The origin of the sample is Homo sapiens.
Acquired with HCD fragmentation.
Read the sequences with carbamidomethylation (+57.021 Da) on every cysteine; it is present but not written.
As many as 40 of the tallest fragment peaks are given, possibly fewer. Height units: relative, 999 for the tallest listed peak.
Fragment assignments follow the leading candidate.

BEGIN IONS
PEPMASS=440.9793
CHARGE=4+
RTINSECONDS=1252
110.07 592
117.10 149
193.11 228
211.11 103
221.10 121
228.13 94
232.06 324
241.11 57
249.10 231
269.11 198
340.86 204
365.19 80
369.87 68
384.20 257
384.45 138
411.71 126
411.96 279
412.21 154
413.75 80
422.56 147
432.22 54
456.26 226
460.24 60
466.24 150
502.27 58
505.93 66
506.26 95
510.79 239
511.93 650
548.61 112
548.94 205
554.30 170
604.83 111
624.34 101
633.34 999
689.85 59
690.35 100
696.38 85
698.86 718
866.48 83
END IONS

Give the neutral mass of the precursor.
A neutral mass of 1759.888 Da follows from (m/z − 1.00728) × 4.

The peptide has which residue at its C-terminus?
Arginine (R)

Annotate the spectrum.
456.26 (y4), 413.75 (y7^2 +ITR), 510.79 (y9^2 +HG), 340.86 (y9^3), 554.30 (y10^2 +S), 369.87 (y10^3), 604.83 (y11^2 +T), 633.34 (y12^2 +G), 422.56 (y12^3), 698.86 (y13^2 +M), 466.24 (y13^3), 511.93 (y14^3 +H), 384.20 (y14^4), 228.13 (b2 +VQ), 365.19 (b3 +H), 696.38 (y6-NH3), 866.48 (y8-NH3), 502.27 (y9-NH3^2), 624.34 (y12-H2O^2), 689.85 (y13-H2O^2), 690.35 (y13-NH3^2), 211.11 (b2-NH3), 241.11 (int. HM-CO), 269.11 (int. HM), 110.07 (imm(H)), 384.45 (y14^4 13C)

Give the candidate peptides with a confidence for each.
VQHMGTSHGITRPSPR [near certain]